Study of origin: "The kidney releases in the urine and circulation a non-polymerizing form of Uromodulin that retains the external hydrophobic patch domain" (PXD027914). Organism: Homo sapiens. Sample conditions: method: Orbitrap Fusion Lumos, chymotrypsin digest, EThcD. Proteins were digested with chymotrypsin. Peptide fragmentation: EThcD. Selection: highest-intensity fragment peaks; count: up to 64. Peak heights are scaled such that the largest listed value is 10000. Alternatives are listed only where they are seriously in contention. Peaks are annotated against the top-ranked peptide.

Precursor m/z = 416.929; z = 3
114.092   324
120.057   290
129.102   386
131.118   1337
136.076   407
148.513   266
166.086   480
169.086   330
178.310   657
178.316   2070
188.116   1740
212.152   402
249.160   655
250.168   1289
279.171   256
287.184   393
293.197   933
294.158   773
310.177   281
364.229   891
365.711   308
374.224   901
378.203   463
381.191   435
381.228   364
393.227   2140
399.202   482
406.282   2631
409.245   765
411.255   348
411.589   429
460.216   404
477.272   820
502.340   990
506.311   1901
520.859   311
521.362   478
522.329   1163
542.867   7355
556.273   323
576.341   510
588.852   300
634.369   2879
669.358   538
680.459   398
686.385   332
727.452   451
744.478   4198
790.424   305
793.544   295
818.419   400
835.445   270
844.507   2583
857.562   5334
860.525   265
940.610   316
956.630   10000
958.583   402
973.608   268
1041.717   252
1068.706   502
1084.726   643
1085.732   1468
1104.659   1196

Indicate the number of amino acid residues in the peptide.
It has 10 residues.

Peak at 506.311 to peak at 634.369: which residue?
The spacing of 128.058 matches glutamine (Q), whose residue mass is 128.059.

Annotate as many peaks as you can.
imm(Y) 136.076 | c2 293.197 | z2 294.158 | y2 310.177 | b6^2 364.229 | y6-17^2 365.711 | y6^2 374.224 | z3 393.227 | c3 406.282 | y3 409.245 | parent-17^3 411.255 | parent-17^3 isotope 411.589 | b4 502.340 | z4 506.311 | y4 522.329 | c9^2 542.867 | z5 634.369 | b6 727.452 | c6 744.478 | z7 844.507 | c7 857.562 | y7 860.525 | c8 956.630 | y8 973.608 | c9 1084.726 | z9 1104.659

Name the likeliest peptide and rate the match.
KFIIPQIVKY, very strong

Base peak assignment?
m/z 956.630, ion c8, the first 8 residues (KFIIPQIV), charge 1+.

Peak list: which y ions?
y2, y3, y4, y6, y7 and y8.

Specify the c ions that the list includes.
c2, c3, c6, c7, c8 and c9.